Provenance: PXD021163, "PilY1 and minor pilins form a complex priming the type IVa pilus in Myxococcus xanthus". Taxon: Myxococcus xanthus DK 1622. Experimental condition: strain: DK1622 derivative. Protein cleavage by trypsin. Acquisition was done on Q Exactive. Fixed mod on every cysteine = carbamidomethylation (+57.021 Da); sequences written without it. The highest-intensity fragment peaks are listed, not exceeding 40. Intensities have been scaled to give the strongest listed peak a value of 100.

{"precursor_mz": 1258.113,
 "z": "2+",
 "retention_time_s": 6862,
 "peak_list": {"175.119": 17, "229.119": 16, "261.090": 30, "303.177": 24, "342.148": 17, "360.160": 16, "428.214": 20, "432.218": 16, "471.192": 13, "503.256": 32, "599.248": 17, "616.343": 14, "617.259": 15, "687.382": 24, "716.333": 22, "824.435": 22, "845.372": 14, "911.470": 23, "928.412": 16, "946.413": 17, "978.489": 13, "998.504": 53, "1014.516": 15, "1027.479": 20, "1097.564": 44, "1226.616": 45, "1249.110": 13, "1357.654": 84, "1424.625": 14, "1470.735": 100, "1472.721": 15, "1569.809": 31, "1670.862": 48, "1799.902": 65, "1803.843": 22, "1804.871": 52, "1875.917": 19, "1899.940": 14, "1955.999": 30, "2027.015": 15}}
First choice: EMVEAGVETVIMEVSSHALAQER
Confidence: high
Modifications: none
Formula: C105H175N29O38S2
Calculated monoisotopic mass: 2514.2094 Da
Intensity explained: 82%
Protein match: UDP-N-acetylmuramoyl-L-alanyl-D-glutamate--2,6-diaminopimelate ligase (murE, Q1D0S5)
Protein's organism: Myxococcus xanthus
Observed mass: 2514.211 Da
Stretches of unproven order: E1-M2, Q21-E22
Peak labels:
mz,ion
175.119,y1 +R
432.218,y3 +QE
503.256,y4 +A
616.343,y5 +L
687.382,y6 +A
824.435,y7 +H
911.470,y8 +S
998.504,y9 +S
1097.564,y10 +V
1226.616,y11 +E
1357.654,y12 +M
1470.735,y13 +I
1569.809,y14 +V
1670.862,y15 +T
1799.902,y16 +E
1955.999,y18 +GV
978.489,y18(2+)
2027.015,y19 +A
261.090,b2 +EM
360.160,b3 +V
617.259,b6 +EAG
716.333,b7 +V
845.372,b8 +E
946.413,b9 +T
342.148,b3-18
471.192,b4-18
599.248,b6-18
928.412,b9-18
1027.479,b10-18
1249.110,parent-18(2+)
229.119,VE internal